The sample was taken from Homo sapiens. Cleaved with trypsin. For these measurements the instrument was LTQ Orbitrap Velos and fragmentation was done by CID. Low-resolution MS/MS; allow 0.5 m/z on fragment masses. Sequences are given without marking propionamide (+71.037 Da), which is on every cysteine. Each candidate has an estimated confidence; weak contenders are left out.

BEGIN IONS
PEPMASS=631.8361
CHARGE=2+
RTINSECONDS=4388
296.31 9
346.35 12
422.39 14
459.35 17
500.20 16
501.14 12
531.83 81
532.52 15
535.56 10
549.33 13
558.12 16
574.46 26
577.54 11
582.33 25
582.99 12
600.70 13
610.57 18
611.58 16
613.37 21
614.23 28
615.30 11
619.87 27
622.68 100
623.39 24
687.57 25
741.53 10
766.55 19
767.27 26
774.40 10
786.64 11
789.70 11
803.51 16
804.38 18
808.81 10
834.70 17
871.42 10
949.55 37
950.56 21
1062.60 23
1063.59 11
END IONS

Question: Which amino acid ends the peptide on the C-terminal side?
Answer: That is lysine (K).

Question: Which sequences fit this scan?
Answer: VTLDM[Oxidation]LDLGAAK
Estimated confidence: 99%

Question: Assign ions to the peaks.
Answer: 296.31 b3-H2O, 346.35 y4, 459.35 y5, 531.83 y10^2, 574.46 y6, 582.33 y11^2, 622.68 prec-H2O^2, 687.57 y7, 804.38 b7, 834.70 y8, 949.55 y9, 950.56 y9+i, 1062.60 y10, 1063.59 y10+i